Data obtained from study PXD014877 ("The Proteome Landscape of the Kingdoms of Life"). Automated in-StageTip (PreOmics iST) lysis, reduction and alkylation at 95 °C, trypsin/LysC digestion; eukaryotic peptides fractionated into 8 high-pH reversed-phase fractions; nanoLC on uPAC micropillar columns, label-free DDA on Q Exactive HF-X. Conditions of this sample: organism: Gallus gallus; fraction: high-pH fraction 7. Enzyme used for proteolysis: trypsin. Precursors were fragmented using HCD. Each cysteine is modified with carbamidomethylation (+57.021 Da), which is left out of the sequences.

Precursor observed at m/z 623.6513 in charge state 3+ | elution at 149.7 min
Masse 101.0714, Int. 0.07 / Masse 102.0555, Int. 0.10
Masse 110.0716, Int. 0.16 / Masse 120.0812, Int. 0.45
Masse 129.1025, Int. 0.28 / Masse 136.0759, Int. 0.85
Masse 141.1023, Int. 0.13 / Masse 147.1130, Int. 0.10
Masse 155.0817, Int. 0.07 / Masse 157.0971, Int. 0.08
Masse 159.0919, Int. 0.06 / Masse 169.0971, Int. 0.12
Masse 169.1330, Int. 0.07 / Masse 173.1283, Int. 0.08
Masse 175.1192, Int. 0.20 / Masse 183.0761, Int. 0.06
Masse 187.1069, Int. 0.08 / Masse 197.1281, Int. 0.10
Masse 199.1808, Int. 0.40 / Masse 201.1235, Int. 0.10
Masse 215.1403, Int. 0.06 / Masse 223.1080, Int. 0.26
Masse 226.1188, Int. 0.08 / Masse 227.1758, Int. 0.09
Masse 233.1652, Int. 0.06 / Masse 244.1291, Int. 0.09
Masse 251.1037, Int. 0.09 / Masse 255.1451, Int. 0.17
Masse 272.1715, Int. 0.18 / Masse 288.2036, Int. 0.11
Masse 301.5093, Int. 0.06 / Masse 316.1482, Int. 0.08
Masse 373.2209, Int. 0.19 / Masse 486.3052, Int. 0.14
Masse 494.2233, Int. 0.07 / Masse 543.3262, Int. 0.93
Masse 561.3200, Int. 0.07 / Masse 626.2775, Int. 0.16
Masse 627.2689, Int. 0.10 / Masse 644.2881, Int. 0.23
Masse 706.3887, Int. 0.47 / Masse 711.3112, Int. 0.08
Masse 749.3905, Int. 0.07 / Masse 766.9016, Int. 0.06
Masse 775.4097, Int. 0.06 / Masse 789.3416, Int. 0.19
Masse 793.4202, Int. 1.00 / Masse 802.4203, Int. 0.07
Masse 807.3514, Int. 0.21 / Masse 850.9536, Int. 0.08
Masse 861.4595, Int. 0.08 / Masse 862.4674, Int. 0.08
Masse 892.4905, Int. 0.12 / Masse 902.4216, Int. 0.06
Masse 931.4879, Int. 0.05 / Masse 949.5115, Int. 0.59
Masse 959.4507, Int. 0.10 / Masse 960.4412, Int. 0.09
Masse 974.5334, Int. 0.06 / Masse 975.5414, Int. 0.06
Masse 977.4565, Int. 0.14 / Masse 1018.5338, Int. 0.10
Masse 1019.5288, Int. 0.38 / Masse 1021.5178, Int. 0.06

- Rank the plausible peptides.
  QAESLDYLGVSYGLTPR, near certain, 99%

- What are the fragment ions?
  a1 101.07 | imm(E) 102.06 | internal GV-28 129.10 | imm(Y) 136.08 | internal GV 157.10 | internal VS-18 169.10 | internal SL-28 173.13 | y1 175.12 | b2-17 183.08 | internal VS 187.11 | internal LT-18 197.13 | internal SL 201.12 | internal LT 215.14 | internal SY-28 223.11 | internal GVS-18 226.12 | internal GVS 244.13 | internal SY 251.10 | y2-17 255.15 | y2 272.17 | internal SLD 316.15 | y3 373.22 | y4 486.31 | y5 543.33 | b6-18 626.28 | b6-17 627.27 | b6 644.29 | y6 706.39 | y7-18 775.41 | b7-18 789.34 | y7 793.42 | b7 807.35 | y8 892.49 | b8-18 902.42 | y9 949.51 | b9-18 959.45 | b9-17 960.44 | b9 977.46

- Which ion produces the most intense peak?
  The signal at m/z 793.4202 corresponds to y7, namely the last 7 residues (SYGLTPR), charge 1+.

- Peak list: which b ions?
  b6, b7 and b9.